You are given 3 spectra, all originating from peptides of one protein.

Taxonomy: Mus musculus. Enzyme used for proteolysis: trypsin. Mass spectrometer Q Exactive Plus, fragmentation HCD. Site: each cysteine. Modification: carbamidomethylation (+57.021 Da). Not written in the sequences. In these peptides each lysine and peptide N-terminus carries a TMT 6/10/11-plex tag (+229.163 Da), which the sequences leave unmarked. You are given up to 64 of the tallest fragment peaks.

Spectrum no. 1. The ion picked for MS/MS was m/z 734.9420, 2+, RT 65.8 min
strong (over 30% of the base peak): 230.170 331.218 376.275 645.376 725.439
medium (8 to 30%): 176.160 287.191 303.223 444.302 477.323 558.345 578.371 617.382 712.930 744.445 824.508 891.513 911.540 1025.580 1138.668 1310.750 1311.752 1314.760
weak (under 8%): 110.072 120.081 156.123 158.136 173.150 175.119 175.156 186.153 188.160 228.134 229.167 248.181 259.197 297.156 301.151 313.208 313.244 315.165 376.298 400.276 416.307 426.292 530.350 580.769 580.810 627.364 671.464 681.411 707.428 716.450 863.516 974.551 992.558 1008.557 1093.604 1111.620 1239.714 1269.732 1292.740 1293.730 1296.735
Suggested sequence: TLNSVFTTK
Match confidence: secure
Fragment matches: y1 +K 376.275; y2 +T 477.323; y3 +T 578.371; y4 +F 725.439; y5 +V 824.508; y6 +S 911.540; y7 +N 1025.580; y8 +L 1138.668; b1 +T 331.218; b2 +L 444.302; b3 +N 558.345; b4 +S 645.376; b5 +V 744.445; b6 +F 891.513; b7 +T 992.558; b8 +T 1093.604; y4-H2O 707.428; y7-NH3 1008.557; b2-H2O 426.292; b4-H2O 627.364; b7-H2O 974.551; a1 303.223; a2 416.307; a3 530.350; a4 617.382; a5 716.450; a6 863.516; int LN 228.134; int LNS-H2O 297.156; int NSV 301.151; int LNS 315.165; imm. F 120.081; whole tag 230.170

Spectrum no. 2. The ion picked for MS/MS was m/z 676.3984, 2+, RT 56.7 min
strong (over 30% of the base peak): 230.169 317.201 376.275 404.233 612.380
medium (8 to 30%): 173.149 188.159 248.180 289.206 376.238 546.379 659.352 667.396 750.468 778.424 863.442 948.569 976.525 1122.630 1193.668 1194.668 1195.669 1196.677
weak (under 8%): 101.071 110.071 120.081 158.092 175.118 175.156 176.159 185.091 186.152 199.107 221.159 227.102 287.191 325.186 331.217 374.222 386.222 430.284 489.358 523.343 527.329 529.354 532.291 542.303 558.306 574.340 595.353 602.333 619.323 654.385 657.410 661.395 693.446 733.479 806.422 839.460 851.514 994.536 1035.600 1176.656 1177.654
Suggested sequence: SSPTGFGIK
Match confidence: secure
Fragment matches: y1 +K 376.275; y2 +I 489.358; y3 +G 546.379; y4 +F 693.446; y5 +G 750.468; y6 +T 851.514; y7 +P 948.569; y8 +S 1035.600; b1 +S 317.201; b2 +S 404.233; b4 +PT 602.333; b5 +G 659.352; b6 +F 806.422; b7 +G 863.442; b8 +I 976.525; y3-NH3 529.354; b2-H2O 386.222; a1 289.206; a2 376.238; a4 574.340; a6 778.424; prec-H2O^2+ 667.396; int SP 185.091; int PT 199.107; imm. F 120.081; whole tag 230.169

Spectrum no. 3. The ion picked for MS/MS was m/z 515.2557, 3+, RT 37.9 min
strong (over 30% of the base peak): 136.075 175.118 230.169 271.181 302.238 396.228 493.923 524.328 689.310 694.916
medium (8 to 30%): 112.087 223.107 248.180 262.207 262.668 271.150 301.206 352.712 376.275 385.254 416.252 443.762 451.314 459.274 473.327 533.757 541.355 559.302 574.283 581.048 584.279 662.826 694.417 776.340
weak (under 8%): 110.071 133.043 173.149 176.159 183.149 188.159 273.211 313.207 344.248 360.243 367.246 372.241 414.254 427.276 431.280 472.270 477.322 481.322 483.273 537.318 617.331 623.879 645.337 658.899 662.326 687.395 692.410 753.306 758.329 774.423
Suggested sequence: M[Oxidation]TCDSYPIRR
Match confidence: secure
Fragment matches: y1 +R 175.118; y4 +PIR 541.355; y4^2+ 271.181; y5^2+ +Y 352.712; y6^2+ +S 396.228; y8^2+ +CD 533.757; y9^2+ +T 584.279; b4 753.306; y2-H2O 313.207; y3-NH3 427.276; y4-NH3 524.328; y4-NH3^2+ 262.668; y5-NH3 687.395; y6-NH3 774.423; b2-CH4SO 414.254; b3-CH4SO 574.283; b4-CH4SO 689.310; b5-CH4SO 776.340; prec-CH4SO^3+ 493.923; int PIR 367.246; imm. R-NH3 112.087; imm. C(cam) 133.043; imm. Y 136.075; whole tag 230.169

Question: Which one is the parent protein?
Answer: Zinc finger CCCH-type antiviral protein 1 (Zc3hav1, Q3UPF5).

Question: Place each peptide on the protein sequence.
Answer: SSPTGFGIK (489-497), MTCDSYPIRR (669-678), TLNSVFTTK (688-696).

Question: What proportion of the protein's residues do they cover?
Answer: 28 out of 946 residues (3%).